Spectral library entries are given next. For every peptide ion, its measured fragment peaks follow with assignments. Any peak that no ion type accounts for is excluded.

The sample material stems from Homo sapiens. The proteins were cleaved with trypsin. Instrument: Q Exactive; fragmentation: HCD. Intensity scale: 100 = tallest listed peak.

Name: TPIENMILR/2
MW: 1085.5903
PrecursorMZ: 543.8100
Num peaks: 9
84.046 11 Imm-E-H2O
86.097 100 Imm-L/I
102.056 17 Imm-E
171.114 15 a2+
175.121 13 y1+
199.110 12 b2+
493.287 19 y8++
775.420 30 y6+
888.507 19 y7+
Conf.: very high, 99%